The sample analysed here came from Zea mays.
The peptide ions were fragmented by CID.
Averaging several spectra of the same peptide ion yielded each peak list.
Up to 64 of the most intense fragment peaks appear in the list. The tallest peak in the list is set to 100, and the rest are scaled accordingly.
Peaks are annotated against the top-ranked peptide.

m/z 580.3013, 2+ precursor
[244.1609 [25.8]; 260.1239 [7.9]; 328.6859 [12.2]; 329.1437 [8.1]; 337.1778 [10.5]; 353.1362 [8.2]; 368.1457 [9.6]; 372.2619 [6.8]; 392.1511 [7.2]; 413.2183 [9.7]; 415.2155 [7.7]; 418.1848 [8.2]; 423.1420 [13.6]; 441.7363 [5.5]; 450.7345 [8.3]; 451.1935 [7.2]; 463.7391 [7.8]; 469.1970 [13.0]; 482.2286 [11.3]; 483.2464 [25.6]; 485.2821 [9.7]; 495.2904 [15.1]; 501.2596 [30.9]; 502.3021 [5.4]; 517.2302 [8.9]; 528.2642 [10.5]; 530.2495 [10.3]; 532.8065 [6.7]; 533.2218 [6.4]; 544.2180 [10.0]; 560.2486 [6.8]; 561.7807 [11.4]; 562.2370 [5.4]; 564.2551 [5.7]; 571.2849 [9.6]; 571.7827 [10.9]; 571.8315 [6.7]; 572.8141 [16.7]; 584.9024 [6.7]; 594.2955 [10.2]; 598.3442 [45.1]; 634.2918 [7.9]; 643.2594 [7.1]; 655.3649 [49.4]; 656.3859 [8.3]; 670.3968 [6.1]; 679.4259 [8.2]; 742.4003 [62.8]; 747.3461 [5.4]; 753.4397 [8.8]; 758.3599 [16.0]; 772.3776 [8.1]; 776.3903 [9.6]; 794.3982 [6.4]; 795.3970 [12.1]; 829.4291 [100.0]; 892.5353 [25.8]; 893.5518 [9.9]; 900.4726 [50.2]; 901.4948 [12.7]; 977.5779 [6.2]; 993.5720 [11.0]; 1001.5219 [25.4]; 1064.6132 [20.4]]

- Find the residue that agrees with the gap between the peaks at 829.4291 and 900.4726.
  The residue matching the gap of 71.0435 is alanine (A), residue mass 71.0371.

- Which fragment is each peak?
  244.1609,y2 +PK
372.2619,y3 +K
598.3442,y5 +PE
655.3649,y6 +G
742.4003,y7 +S
829.4291,y8 +S
415.2155,y8^2+
900.4726,y9 +A
450.7345,y9^2+
1001.5219,y10 +T
501.2596,y10^2+
260.1239,b3 +SAT
418.1848,b5 +AS
562.2370,b7 +SG
441.7363,y9-H2O^2+
528.2642,y11-NH3^2+
544.2180,b7-H2O
571.2849,parent-H2O^2+
571.7827,parent-NH3^2+
329.1437,internal SSGP

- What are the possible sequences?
  SATASSGPEKPK (prob. 99%)

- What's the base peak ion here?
  m/z 829.4291 = y8; the last 8 residues (SSGPEKPK), charge 1+.

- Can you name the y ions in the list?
  y2, y3, y5, y6, y7, y8, y9 and y10.